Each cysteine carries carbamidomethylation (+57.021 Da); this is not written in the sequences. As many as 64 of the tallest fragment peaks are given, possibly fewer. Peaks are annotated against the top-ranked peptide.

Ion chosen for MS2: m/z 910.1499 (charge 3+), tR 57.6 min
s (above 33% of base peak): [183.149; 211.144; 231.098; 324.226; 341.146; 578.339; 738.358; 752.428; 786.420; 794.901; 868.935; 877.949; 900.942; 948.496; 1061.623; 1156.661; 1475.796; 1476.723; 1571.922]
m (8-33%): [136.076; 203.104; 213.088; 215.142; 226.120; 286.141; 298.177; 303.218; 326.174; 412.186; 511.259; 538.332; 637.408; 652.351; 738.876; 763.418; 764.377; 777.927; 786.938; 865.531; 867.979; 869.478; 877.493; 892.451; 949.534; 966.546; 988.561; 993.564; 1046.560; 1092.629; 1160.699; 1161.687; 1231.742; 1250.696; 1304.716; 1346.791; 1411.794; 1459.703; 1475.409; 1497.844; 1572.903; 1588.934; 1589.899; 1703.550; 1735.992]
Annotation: {"764.377": "y6", "948.496": "y8 +AL", "786.420": "y14 2+", "211.144": "b2 +PL", "324.226": "b3 +L", "538.332": "b5 +VD", "752.428": "b7 +VD", "993.564": "b9 +LQ", "183.149": "a2", "286.141": "int DAV", "341.146": "int PQD", "412.186": "int PQDA", "136.076": "immonium Y"}
Sequence: PLLVDVDLQYPQDAVLALTQNHHK picked at isotope +1
Certainty: 0.85
Also possible: none found
Modified residues: none; Elemental formula: C123H195N33O37; Share of listed intensity explained: 27%; Backbone bonds with an ion: 8 of 23; Order not fixed by the main ion series: P1-L2, V4-D5, V6-D7, L8-Q9, P11-L16, A17-L18, T19-K24

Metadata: The sample analysed here came from Homo sapiens. Protease: trypsin. Fragmentation was carried out by HCD.